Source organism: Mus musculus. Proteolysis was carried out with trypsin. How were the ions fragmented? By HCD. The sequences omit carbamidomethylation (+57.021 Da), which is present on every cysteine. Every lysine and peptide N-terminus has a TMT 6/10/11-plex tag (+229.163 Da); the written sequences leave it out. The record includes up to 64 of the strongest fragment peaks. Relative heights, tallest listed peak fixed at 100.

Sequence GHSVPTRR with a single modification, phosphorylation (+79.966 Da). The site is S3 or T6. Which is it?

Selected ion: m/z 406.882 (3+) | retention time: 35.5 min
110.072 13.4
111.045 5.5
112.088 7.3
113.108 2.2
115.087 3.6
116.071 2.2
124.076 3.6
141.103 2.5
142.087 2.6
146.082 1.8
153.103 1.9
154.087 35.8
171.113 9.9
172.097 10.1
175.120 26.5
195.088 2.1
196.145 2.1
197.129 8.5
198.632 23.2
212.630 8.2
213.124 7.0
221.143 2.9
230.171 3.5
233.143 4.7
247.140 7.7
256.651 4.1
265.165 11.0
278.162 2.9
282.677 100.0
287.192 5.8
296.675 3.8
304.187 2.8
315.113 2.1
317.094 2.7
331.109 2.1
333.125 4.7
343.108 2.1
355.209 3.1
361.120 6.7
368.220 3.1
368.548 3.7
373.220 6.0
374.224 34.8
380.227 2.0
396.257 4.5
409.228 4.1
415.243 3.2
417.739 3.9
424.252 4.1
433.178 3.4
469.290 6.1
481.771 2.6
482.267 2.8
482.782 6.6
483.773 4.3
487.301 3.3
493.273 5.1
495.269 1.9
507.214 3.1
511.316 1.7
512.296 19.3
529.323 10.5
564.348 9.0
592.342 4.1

The assignment to S3 agrees with y4++ at 265.165 and y4 at 529.323, while the assignment to T6 does not. The modification is on S3: GHS[Phospho]VPTRR.

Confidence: 99%
Assignments: imm. H 110.072, imm. R-NH3 112.088, y1 175.120, b2++ 212.630, tag ion 230.171, b3-H3PO4++ 247.140, y4-NH3++ 256.651, y4++ 265.165, b1 287.192, b4-H3PO4++ 296.675, PTR internal 355.209, precursor-H3PO4+++ 374.224, a2 396.257, y3-NH3 415.243, y7-H3PO4++ 417.739, b2 424.252, b3-H3PO4 493.273, y4-H2O 511.316, y4-NH3 512.296, y4 529.323, b4-H3PO4 592.342